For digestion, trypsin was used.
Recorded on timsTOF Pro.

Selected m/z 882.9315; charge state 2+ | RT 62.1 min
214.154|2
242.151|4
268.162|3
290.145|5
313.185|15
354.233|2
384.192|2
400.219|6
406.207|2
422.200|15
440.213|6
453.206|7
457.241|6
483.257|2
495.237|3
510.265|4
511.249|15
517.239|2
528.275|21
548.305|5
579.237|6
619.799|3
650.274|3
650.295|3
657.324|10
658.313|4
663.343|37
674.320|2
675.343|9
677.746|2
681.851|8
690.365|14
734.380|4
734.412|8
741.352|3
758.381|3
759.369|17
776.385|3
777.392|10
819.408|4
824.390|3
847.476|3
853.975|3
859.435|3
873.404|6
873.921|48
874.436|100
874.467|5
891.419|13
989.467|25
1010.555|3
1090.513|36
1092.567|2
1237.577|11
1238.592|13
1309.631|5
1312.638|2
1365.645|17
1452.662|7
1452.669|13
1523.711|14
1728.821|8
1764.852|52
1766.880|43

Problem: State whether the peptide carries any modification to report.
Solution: Nope.

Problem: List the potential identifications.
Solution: QLASGAFTDPNPLYDR, probability 99%

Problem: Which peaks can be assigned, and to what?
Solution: y2 at 290.145, y3 at 453.206, y5 at 663.343, y6 at 777.392, y7 at 874.436, y8 at 989.467, y8++ at 495.237, y9 at 1090.513, y10 at 1237.577, y12 at 1365.645, y13 at 1452.669, y14 at 1523.711, b2 at 242.151, b3 at 313.185, b4 at 400.219, b5 at 457.241, b6 at 528.275, b7 at 675.343, b8 at 776.385, b9 at 891.419, b13 at 1312.638, y12-H2O++ at 674.320, b5-NH3 at 440.213, b6-H2O at 510.265, b6-NH3 at 511.249, b7-H2O at 657.324, b7-NH3 at 658.313, b8-H2O at 758.381, b8-NH3 at 759.369, b9-H2O at 873.404, a2 at 214.154, precursor-H2O++ at 873.921, precursor at 1764.852

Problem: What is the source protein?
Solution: Complement C4 (LOC106612870, A0A1S3T028, Salmo salar), residues 1103 to 1118 (shared; other genes: 3).